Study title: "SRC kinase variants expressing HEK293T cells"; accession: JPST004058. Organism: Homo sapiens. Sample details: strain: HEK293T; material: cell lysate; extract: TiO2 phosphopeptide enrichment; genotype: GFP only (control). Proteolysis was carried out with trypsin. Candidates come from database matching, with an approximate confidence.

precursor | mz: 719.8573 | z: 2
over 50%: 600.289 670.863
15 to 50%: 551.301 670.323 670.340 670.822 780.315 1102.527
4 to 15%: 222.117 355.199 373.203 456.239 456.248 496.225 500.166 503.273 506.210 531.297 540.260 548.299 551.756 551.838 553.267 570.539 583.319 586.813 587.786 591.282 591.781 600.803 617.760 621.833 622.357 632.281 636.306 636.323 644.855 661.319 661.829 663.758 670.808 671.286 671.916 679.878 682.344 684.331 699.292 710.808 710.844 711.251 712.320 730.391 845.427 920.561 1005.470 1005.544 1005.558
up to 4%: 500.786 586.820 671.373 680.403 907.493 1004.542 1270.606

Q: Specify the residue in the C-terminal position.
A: Lysine, K.

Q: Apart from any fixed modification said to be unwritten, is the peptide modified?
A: Yes. Reportable: phosphorylation on T10.

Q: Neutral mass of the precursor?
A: Applying (m/z − 1.00728) × 2 yields 1437.700 Da.

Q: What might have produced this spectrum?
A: {"APAPPPKPET[+79.9663]PEK": "99%"}

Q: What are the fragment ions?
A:
y10^2 600.289
parent-H3PO4^2 670.863
y10-H3PO4^2 551.301
y9 1102.527
y6 780.315
parent-H2O^2 710.844
y3 373.203
y12^2 684.331
y3-H2O 355.199
y8 1005.470
y9-H3PO4 M+1 1005.544
y10-NH3^2 591.781
b6 531.297
y4-H3PO4 456.248
y10-H2O^2 591.282
y6-H3PO4 682.344
y9^2 551.756
y11-H3PO4^2 586.820
y9-H3PO4 1004.542
y11 1270.606
y8-H3PO4 907.493